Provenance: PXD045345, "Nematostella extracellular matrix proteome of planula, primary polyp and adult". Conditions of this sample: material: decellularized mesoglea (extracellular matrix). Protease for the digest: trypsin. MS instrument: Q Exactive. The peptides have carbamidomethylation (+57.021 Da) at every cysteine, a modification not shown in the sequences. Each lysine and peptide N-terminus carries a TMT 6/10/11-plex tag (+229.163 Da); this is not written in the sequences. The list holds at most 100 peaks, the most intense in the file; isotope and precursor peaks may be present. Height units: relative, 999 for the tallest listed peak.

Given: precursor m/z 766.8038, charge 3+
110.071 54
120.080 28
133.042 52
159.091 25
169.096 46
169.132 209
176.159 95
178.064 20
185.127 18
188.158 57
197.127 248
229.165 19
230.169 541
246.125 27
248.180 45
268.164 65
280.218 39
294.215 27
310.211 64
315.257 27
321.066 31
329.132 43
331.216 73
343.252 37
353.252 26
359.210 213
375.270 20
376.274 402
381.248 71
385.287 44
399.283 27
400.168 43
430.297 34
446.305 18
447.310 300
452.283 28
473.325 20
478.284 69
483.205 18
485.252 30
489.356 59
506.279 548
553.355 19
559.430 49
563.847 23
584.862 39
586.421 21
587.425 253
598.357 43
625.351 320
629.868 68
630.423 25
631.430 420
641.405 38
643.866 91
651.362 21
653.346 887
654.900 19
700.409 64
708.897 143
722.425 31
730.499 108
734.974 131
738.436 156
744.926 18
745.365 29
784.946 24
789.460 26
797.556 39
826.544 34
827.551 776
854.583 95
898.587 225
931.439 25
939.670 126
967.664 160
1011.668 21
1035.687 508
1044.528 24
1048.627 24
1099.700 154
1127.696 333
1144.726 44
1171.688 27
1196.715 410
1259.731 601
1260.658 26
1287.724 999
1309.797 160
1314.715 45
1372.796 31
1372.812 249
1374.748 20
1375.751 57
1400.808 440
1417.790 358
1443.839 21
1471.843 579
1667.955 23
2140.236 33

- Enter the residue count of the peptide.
  15 residues in total.

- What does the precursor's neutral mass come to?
  That works out to 2297.390 Da: (m/z − 1.00728) × 3.

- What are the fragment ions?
  y1	376.27
y2	447.31
y4	631.43
y5	730.50
y6	827.55
y7	898.59
y8	1011.67
b1	587.43
b1^2	294.22
b3	797.56
b3^2	399.28
b4	854.58
b5	967.66
b6	1127.70
b7	1287.72
b8	1400.81
b9	1471.84
b10^2	784.95
b11	1667.96
a1	559.43
a5	939.67
a6	1099.70
a7	1259.73
a8	1372.81
internal PIG	268.16
internal PVI	310.21
internal PIGL	381.25
internal PVIAA	452.28
immonium C(cam)	133.04
tag ion	230.17

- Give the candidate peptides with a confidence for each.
  KPIGLCCIAPVIAAK
Posterior probability: 0.99
Also possible: none found

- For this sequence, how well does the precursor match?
  The theoretical value, m/z 766.8051, yields a relative error of -1.7 ppm.